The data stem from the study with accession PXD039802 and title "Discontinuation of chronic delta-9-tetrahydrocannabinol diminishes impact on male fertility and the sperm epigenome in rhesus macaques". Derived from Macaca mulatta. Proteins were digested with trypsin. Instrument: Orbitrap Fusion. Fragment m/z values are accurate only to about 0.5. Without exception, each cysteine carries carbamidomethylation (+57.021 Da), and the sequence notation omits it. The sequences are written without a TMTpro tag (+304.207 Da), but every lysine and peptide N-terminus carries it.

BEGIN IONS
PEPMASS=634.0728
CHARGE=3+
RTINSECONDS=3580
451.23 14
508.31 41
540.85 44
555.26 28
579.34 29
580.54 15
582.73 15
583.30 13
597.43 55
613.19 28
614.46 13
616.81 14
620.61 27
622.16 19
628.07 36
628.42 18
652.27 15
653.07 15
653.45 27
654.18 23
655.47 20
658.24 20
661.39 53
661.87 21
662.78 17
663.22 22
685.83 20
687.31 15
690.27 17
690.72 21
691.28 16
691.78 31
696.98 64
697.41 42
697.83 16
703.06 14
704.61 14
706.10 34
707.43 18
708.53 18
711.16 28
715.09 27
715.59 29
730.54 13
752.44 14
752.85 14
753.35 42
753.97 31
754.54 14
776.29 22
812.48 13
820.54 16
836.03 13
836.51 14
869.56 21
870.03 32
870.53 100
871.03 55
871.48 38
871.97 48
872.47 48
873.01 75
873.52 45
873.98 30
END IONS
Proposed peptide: KLTELQAGK
Conf.: 99%
Formula: C67[13C]21H153N15[15N]6O23 | Monoisotopic mass: 1899.1975 Da | Error: -0.5 ppm | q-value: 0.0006 | Observed mass: 1899.197 Da
Annotated peaks: 451.23 = y1; 508.31 = y2; 540.85 = b4++; 579.34 = y3; 597.43 = b5++; 628.07 = precursor-H2O+++; 661.39 = b6++; 696.98 = b7++; 707.43 = y4; 820.54 = y5